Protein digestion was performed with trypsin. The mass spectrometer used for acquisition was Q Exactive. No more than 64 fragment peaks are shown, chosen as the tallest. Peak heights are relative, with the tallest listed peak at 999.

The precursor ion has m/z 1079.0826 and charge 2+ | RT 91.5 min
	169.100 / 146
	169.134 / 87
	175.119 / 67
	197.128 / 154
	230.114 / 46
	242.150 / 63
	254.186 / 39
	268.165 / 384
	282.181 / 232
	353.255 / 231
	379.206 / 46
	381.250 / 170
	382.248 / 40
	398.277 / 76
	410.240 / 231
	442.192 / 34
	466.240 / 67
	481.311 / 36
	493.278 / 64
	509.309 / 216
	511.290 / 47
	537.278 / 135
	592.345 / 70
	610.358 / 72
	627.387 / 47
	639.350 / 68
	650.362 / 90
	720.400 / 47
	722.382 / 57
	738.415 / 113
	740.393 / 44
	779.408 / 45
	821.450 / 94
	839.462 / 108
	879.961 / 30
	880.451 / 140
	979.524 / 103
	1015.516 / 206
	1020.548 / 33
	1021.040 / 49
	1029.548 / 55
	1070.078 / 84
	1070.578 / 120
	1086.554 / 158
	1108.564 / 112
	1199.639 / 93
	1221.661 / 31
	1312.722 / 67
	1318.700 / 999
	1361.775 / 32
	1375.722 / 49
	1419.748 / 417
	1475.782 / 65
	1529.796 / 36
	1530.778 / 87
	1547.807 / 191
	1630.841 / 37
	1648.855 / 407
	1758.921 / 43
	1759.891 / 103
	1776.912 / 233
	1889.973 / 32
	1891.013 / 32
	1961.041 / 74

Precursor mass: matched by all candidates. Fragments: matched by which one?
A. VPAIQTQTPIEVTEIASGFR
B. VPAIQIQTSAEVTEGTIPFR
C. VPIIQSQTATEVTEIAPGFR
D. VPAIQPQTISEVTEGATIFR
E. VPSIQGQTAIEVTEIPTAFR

The peptide is VPAIQTQTPIEVTEIASGFR (A).

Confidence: near certain, 99%
Peak annotations: {"175.119": "y1+", "379.206": "y3+", "466.240": "y4+", "537.278": "y5+", "650.362": "y6+", "779.408": "y7+", "880.451": "y8+", "979.524": "y9+", "1108.564": "y10+", "1318.700": "y12+", "1419.748": "y13+", "1547.807": "y14+", "1648.855": "y15+", "1776.912": "y16+", "1961.041": "y18+", "1029.548": "y19++", "197.128": "b2+", "268.165": "b3+", "381.250": "b4+", "509.309": "b5+", "610.358": "b6+", "738.415": "b7+", "839.462": "b8+", "1529.796": "y14-H2O+", "1530.778": "y14-NH3+", "1630.841": "y15-H2O+", "1759.891": "y16-NH3+", "879.961": "y16-H2O++", "1020.548": "y19-H2O++", "1021.040": "y19-NH3++", "592.345": "b6-H2O+", "720.400": "b7-H2O+", "821.450": "b8-H2O+", "169.134": "a2+", "353.255": "a4+", "481.311": "a5+", "1070.078": "prec-H2O++", "1070.578": "prec-NH3++", "230.114": "QT internal", "242.150": "IQ internal", "282.181": "PAI internal", "410.240": "PAIQ internal", "511.290": "PAIQT internal", "639.350": "PAIQTQ internal"}